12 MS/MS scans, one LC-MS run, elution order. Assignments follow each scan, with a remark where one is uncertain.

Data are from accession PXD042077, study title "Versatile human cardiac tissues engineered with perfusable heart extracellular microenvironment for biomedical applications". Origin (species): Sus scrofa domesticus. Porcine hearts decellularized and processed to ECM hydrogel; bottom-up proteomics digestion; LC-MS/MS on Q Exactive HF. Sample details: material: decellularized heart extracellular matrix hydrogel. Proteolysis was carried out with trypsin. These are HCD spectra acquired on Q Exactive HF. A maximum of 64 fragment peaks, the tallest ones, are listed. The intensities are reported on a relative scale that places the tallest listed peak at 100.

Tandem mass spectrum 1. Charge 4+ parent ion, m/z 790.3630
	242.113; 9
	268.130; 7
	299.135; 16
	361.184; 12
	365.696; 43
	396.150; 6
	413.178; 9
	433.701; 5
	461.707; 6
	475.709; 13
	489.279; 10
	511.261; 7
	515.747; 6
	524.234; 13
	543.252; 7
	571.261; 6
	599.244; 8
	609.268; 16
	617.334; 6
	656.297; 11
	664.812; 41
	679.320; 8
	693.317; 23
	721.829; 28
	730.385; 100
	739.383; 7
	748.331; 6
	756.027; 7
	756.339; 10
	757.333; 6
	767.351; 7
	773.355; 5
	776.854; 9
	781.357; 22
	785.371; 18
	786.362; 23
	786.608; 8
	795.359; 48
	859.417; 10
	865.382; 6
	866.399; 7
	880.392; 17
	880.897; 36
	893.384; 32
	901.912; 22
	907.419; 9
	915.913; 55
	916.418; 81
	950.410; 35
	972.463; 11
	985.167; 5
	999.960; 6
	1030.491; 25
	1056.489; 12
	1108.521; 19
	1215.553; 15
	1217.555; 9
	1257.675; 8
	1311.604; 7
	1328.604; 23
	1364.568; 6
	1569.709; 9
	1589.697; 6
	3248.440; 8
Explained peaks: P(ox)GA internal 242.11; GPP(ox) internal 268.13; P(ox)GQ internal 299.14; y3 361.18; y7^2 365.70; b5-18 396.15; P(ox)GQN internal 413.18; b10^2 475.71; y4 489.28; y10^2 515.75; b11^2 524.23; y11-17^2 571.26; P(ox)GQNGE internal 599.24; b13^2 609.27; y6 617.33; y13-17^2 656.30; y13^2 664.81; b15^2 693.32; b16^2 721.83; y7 730.39; b24^3 748.33; y24^3 756.03; b8 756.34; b25^3 767.35; y16-17^2 776.85; y16^2 785.37; b17-18^2 786.36; b17^2 795.36; y8 859.42; b19^2 880.39; b9 893.38; b20^2 915.91; b20^2 iso1 916.42; b10 950.41; y21^2 999.96; y10 1030.49; y22^2 1056.49; y12 1215.55; y13-17 1311.60; y13 1328.60; y16 1569.71; b17 1589.70
Candidate sequences:
1. GGP(ox)GERGEHGPP(ox)GPAGFP(ox)GAP(ox)GQNGEP(ox)GAKGER (leaning)
Measured neutral mass: 3157.423 Da

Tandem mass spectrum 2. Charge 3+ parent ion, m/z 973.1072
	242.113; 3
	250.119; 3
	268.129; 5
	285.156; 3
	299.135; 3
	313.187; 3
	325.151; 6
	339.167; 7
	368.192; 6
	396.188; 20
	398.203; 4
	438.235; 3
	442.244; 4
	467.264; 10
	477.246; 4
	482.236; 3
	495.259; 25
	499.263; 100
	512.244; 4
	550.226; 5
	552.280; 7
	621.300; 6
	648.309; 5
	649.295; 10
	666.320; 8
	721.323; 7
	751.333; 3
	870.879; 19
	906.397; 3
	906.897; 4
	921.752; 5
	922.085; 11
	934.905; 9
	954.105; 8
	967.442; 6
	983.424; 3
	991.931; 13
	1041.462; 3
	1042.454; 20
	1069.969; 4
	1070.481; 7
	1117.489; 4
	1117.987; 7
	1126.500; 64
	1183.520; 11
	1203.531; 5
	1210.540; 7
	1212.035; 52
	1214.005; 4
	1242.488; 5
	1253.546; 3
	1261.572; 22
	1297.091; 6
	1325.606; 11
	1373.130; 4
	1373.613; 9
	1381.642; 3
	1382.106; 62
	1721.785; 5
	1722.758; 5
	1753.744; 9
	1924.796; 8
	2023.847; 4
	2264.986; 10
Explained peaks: P(ox)GA internal 242.11; b3-18 250.12; b3 268.13; GAVG internal 285.16; y6-17^2 299.14; b4 325.15; PP(ox)GA internal 339.17; a5 368.19; b5 396.19; P(ox)GAVG internal 398.20; PP(ox)GAV internal 438.24; y4 442.24; a6 467.26; b6-18 477.25; y5-17 482.24; b6 495.26; y5 499.26; P(ox)GAVGN internal 512.24; b7 552.28; b8-18 648.31; b8-17 649.30; b8 666.32; y15^2 721.32; y18^2 870.88; y19^2 906.40; y19^2 iso1 906.90; y30^3 921.75; y30^3 iso1 922.09; y20^2 934.91; y31^3 954.11; prec-17^3 967.44; y21-17^2 983.42; y21^2 991.93; y22^2 1041.46; y11 1042.45; y23^2 1069.97; y24-18^2 1117.49; y24-17^2 1117.99; y24^2 1126.50; y25^2 1183.52; y26-17^2 1203.53; y26^2 1212.04; y27^2 1261.57; y28^2 1297.09; y29^2 1325.61; y30-18^2 1373.13; y30-17^2 1373.61; y30^2 1382.11; y18-18 1722.76
Candidate sequences:
1. GPP(ox)GAVGNP(ox)GVNGAP(ox)GEAGRDGNP(ox)GSDGPP(ox)GR (leaning)
Measured neutral mass: 2916.300 Da

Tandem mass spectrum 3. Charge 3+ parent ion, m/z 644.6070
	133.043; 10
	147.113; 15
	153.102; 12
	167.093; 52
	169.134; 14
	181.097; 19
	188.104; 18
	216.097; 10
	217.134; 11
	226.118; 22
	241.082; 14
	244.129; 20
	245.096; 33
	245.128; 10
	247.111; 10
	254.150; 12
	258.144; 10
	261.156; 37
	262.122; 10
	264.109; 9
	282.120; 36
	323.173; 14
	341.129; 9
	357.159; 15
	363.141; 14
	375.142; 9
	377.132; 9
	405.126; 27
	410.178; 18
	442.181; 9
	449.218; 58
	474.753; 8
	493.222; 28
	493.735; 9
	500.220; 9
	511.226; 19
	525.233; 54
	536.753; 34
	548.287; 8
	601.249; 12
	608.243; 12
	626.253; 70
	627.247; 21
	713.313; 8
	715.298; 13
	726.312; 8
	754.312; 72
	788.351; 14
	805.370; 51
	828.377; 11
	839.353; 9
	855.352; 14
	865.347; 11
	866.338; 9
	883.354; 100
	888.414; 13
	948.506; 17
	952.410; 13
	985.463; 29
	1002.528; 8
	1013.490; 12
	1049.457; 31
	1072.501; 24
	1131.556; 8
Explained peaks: imm C(cam) 133.04; y1 147.11; a1 167.09; SQ-28 internal 188.10; SQ internal 216.10; y2-17 244.13; PM(ox) internal 245.10; b4-18^2 247.11; PVG internal 254.15; y2 261.16; b2-18 264.11; b2 282.12; y6^2 323.17; C(cam)PV internal 357.16; PM(ox)C(cam) internal 405.13; b3 410.18; b7^2 442.18; y4 449.22; b4 511.23; y9^2 525.23; y5 548.29; PM(ox)C(cam)PV internal 601.25; b5-18 608.24; b5 626.25; a6 726.31; b6 754.31; y7-17 788.35; y7 805.37; b7-18 865.35; b7 883.35; y8 952.41; y9-64 985.46; y9 1049.46
Candidate sequences:
1. (cam)-HSQTDQEPM(ox)C(cam)PVGMNK (tentative)
2. H(cam)SQTDQEPM(ox)C(cam)PVGMNK (doubtful)
Localization is not certain.
Measured neutral mass: 1930.799 Da

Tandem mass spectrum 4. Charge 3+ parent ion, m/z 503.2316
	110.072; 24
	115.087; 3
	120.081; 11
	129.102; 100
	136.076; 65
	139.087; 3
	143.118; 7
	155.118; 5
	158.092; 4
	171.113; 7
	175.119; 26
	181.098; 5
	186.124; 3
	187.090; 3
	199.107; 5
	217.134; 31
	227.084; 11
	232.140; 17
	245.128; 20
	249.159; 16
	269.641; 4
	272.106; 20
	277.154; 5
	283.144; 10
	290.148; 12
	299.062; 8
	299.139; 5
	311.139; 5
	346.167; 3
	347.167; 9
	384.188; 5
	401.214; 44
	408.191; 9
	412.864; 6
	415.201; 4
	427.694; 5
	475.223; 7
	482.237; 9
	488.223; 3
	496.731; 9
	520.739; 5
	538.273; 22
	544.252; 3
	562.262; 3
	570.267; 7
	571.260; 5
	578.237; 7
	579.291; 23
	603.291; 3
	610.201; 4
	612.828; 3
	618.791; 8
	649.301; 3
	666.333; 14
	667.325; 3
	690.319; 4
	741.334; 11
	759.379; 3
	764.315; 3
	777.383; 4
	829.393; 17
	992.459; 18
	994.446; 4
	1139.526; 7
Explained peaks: imm H 110.07; imm F 120.08; imm Y 136.08; y1-17 158.09; y1 175.12; PF-28 internal 217.13; PF internal 245.13; y4^2 269.64; b2 272.11; FY-28 internal 283.14; FY internal 311.14; y3-17 384.19; y3 401.21; PFY internal 408.19; y9^3 412.86; y6^2 415.20; y7-17^2 488.22; y7^2 496.73; y4 538.27; y8^2 570.27; y9^2 618.79; y5-17 649.30; y5 666.33; y6 829.39; y7 992.46; y8 1139.53
Candidate sequences:
1. C(pyrocam)KPFYYQHPER (leaning)
Measured neutral mass: 1506.673 Da

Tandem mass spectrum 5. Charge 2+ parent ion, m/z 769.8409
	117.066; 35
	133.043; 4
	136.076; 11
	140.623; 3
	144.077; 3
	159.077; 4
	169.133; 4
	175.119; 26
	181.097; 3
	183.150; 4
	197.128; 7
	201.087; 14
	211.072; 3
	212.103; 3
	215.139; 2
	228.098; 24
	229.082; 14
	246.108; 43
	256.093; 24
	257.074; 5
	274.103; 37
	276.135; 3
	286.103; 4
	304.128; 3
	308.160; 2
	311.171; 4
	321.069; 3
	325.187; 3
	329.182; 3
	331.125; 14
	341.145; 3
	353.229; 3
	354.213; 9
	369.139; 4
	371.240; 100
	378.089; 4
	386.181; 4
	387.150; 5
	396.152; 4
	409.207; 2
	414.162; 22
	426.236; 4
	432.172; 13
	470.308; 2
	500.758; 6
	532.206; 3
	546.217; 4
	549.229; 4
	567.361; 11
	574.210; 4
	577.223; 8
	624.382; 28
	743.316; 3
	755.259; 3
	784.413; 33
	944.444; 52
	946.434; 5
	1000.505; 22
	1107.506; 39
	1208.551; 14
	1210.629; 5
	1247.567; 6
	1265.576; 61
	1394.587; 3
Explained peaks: a1 117.07; imm C(cam) 133.04; imm Y 136.08; GT internal 159.08; PV-28 internal 169.13; y1 175.12; PV internal 197.13; a2 246.11; b2-18 256.09; b2 274.10; C(cam)C(cam) internal 321.07; b3 331.13; y3-18 353.23; y3-17 354.21; y3 371.24; C(cam)C(cam)G internal 378.09; b4-18 414.16; b4 432.17; y4 470.31; y5 567.36; b5-18 577.22; y6 624.38; b6 755.26; y7 784.41; y8 944.44; y9 1107.51; y10 1208.55; y11-18 1247.57; y11 1265.58
Candidate sequences:
1. (cam)-SEGTYC(cam)C(cam)GPVPVR (leaning)
2. SE(cam)GTYC(cam)C(cam)GPVPVR (doubtful)
Localization is not certain.
Measured neutral mass: 1537.667 Da

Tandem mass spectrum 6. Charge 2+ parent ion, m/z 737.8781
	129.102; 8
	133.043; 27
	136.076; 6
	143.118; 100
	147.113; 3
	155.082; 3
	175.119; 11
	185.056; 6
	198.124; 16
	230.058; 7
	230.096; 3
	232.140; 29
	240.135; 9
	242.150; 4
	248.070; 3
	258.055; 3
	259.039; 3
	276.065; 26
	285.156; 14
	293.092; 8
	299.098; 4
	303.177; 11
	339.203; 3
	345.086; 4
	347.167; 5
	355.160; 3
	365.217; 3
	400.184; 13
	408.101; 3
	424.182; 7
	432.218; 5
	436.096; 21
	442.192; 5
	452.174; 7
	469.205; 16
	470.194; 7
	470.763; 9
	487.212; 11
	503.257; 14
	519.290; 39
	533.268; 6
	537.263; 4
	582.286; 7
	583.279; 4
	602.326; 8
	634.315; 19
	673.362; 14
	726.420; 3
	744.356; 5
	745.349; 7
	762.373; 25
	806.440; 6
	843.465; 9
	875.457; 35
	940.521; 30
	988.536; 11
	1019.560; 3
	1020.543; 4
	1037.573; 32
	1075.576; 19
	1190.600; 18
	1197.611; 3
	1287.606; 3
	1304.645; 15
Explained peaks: a1 143.12; y1 175.12; LQ internal 242.15; b2 285.16; y2 303.18; b3 400.18; y3 432.22; b4-18 469.21; b4 487.21; y4 533.27; b5-18 582.29; y5 634.32; y6-18 744.36; y6-17 745.35; y6 762.37; y7 875.46; y8 988.54; y9 1075.58; y10 1190.60; y11-17 1287.61; y11 1304.65
Candidate sequences:
1. (cam)-LNDSLLQTTEQR (fairly confident)
Molecular formula: C60H103N19O24
Backbone bonds with an ion: 11 of 11
Measured neutral mass: 1473.742 Da
Order taken from the database: none

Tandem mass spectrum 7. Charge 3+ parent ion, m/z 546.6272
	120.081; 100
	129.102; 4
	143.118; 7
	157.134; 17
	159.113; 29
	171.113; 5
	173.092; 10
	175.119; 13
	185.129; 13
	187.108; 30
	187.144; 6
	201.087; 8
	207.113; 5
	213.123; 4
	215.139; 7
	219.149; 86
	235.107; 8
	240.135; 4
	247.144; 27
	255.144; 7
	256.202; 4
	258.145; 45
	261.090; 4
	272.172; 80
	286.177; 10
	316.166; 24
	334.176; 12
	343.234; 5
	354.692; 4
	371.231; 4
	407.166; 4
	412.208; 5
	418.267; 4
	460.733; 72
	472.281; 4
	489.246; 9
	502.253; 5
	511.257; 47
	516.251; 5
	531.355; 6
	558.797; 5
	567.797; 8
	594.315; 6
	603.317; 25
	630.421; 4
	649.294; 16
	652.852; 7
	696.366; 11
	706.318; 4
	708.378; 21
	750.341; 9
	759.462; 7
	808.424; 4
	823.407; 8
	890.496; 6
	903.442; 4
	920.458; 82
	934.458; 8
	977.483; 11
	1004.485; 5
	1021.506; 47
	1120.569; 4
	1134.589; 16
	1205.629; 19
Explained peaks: imm F 120.08; VA-28 internal 143.12; AI-28 internal 157.13; SV-28 internal 159.11; VA internal 171.11; y1 175.12; AI internal 185.13; SV internal 187.11; IT-28 internal 187.14; FS-28 internal 207.11; IT internal 215.14; a2 219.15; FS internal 235.11; SVA-18 internal 240.14; b2 247.14; y2-17 255.14; SVA internal 258.15; y2 272.17; AIT internal 286.18; b3-18 316.17; b3 334.18; y5^2 354.69; SVAI internal 371.23; PDH(cam) internal 407.17; y6^2 412.21; y7^2 460.73; y8-18^2 502.25; y8^2 511.26; y9-18^2 558.80; y9^2 567.80; y10-18^2 594.32; y10^2 603.32; PDH(cam)LE internal 649.29; y11^2 652.85; y12^2 696.37; y5 708.38; y6 823.41; y7 920.46; y8-17 1004.49; y8 1021.51; y9 1134.59; y10 1205.63
Candidate sequences:
1. VFSVAITPDH(cam)LEPR (leaning)
2. VFSVAITPDHLE(cam)PR (doubtful)
Localization is not certain.
Measured neutral mass: 1636.860 Da

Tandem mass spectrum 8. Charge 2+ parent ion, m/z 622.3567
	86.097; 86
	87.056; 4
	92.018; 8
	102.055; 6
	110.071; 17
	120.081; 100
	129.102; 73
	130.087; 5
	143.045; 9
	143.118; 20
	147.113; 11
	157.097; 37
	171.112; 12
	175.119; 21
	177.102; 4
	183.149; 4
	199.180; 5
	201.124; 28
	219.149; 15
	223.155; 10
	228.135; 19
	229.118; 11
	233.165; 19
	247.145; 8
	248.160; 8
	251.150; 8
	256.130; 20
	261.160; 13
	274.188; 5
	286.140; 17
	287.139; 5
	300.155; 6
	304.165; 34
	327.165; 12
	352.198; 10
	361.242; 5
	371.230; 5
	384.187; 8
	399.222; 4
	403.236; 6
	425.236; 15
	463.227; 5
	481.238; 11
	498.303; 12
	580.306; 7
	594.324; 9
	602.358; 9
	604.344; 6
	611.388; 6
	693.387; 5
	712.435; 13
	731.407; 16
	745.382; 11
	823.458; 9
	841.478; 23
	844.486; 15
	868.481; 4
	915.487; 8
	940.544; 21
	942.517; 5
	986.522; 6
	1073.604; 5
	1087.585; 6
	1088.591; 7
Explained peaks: imm L/I 86.10; imm E 102.06; imm H 110.07; imm F 120.08; a1 129.10; y1-17 130.09; y1 147.11; b1 157.10; VE-28 internal 201.12; FV-28 internal 219.15; LH-28 internal 223.16; VE internal 229.12; FV internal 247.15; y2 248.16; LH internal 251.15; b2 304.17; TLH internal 352.20; y3 361.24; b3 403.24; ETLH internal 481.24; y4 498.30; y5 611.39; y6 712.44; y7 841.48; y8 940.54
Candidate sequences:
1. (carb)-LFVETLHITK (fairly confident)
Molecular formula: C58H94N14O16
Backbone bonds with an ion: 9 of 9
Measured neutral mass: 1242.699 Da
Order taken from the database: none

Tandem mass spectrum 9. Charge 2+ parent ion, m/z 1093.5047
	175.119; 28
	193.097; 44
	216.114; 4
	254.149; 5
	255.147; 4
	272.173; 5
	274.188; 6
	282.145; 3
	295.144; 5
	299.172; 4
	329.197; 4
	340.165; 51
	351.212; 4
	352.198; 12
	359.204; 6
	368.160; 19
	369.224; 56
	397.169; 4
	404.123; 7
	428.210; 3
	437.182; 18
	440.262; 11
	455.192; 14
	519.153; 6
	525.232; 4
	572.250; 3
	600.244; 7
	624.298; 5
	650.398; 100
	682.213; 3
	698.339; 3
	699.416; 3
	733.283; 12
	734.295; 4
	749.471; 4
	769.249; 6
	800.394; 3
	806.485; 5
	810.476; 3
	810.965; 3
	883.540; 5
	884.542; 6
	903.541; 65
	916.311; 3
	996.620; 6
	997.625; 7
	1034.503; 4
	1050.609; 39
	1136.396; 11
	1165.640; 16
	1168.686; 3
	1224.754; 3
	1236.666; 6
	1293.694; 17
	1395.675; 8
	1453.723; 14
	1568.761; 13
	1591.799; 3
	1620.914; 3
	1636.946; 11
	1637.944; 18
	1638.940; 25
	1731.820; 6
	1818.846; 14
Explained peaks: y1 175.12; a1 193.10; PGV internal 254.15; y2-17 255.15; y2 272.17; a2 340.17; y3-18 351.21; y3-17 352.20; b2 368.16; y3 369.22; DC(cam)GA internal 404.12; b3-18 437.18; y4 440.26; b3 455.19; b4-18 600.24; y6 650.40; b5 733.28; y7 749.47; y8 806.49; y9 903.54; y10 1050.61; b9 1136.40; y11 1165.64; y12 1236.67; y13 1293.69; y14 1453.72; y15 1568.76; y16 1731.82; y17 1818.85
Candidate sequences:
1. (cam)-YFSYDC(cam)GADFPGVPLAPPR (leaning)
Measured neutral mass: 2184.995 Da

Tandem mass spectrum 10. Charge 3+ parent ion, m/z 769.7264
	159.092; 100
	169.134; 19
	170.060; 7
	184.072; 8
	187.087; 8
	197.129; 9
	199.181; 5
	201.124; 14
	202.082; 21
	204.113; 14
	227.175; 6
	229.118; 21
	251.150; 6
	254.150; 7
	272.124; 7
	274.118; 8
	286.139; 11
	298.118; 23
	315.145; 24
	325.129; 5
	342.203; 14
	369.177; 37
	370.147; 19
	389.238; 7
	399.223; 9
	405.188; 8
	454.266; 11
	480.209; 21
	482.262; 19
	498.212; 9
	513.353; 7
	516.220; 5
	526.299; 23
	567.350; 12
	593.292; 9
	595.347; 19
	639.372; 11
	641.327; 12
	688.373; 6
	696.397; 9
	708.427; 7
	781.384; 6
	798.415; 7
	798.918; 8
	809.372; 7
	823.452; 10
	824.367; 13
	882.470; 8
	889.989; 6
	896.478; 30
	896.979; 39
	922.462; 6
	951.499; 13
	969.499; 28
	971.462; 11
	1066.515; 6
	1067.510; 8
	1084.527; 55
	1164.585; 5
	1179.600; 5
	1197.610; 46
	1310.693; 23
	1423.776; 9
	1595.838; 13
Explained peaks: imm W 159.09; PV-28 internal 169.13; b2-18 184.07; PV internal 197.13; LL-28 internal 199.18; SL internal 201.12; b2 202.08; LL internal 227.18; DL internal 229.12; HL internal 251.15; PVG internal 254.15; VGD internal 272.12; SW internal 274.12; GDL internal 286.14; WQ internal 315.15; DLL internal 342.20; PVGD internal 369.18; b3-18 370.15; y3 389.24; GDLL internal 399.22; PVGDL internal 482.26; b4-18 498.21; b4 516.22; y4 526.30; PVGDLL internal 595.35; y5 641.33; y14^2 798.42; y14^2 iso1 798.92; y7 882.47; y16^2 896.48; y16^2 iso1 896.98; y8 969.50; y9-18 1066.52; y9-17 1067.51; y9 1084.53; y10-18 1179.60; y10 1197.61; y11 1310.69; y12 1423.78; y14 1595.84
Candidate sequences:
1. (cam)-GSWQPVGDLLIDSLQDHLEK (tentative)
Measured neutral mass: 2306.157 Da

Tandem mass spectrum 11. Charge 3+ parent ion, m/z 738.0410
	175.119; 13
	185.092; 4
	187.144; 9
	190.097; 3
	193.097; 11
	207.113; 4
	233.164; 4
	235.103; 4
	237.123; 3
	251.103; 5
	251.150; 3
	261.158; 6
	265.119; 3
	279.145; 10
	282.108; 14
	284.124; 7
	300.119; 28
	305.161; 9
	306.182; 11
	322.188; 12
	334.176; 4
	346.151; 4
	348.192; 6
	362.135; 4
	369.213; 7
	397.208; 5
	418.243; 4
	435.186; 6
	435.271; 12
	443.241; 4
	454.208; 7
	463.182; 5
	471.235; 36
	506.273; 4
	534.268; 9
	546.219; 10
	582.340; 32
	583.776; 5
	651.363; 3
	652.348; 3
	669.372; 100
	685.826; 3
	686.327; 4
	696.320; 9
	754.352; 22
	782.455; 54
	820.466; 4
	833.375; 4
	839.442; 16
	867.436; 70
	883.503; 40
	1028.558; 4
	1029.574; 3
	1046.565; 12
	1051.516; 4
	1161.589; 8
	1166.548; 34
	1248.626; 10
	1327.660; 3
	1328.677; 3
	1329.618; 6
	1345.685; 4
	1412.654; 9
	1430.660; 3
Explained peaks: y1 175.12; PS internal 185.09; a1 193.10; FL-28 internal 233.16; YT-28 internal 237.12; LH internal 251.15; FL internal 261.16; YT internal 265.12; PSD-18 internal 282.11; PEG internal 284.12; PSD internal 300.12; y2-17 305.16; a2 306.18; y2 322.19; b2 334.18; ISF internal 348.19; PEGL internal 397.21; y3-17 418.24; y3 435.27; a3 443.24; PSDY internal 463.18; b3 471.24; y4 582.34; b10^2 583.78; y5-18 651.36; y5-17 652.35; y5 669.37; b6 754.35; y6 782.46; a7 839.44; b7 867.44; y7 883.50; y8-18 1028.56; y8 1046.57; b9 1051.52; y9 1161.59; b10 1166.55; y10 1248.63; y11-18 1327.66; b11 1329.62; y11 1345.69; b12-18 1412.65; b12 1430.66
Candidate sequences:
1. (cam)-YLHPEGLPSDYTISFLFR (leaning)
Measured neutral mass: 2211.101 Da

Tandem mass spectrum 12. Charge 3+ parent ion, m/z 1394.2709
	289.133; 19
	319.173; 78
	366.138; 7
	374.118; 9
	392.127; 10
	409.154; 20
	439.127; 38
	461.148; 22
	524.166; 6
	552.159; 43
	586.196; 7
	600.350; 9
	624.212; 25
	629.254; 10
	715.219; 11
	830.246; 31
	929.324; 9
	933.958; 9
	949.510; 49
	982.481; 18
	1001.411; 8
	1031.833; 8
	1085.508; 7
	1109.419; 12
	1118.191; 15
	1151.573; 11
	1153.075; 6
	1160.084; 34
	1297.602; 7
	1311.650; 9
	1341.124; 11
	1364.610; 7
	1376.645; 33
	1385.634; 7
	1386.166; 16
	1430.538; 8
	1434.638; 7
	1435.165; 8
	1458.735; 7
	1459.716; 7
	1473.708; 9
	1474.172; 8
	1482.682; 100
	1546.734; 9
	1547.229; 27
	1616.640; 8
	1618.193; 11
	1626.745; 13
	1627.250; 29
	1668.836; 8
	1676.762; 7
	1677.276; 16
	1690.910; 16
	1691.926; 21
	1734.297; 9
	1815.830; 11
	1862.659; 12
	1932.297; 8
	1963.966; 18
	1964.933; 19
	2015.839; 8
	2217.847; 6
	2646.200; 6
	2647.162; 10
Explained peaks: none made
Candidate sequences: unknown
Measured neutral mass: 4179.791 Da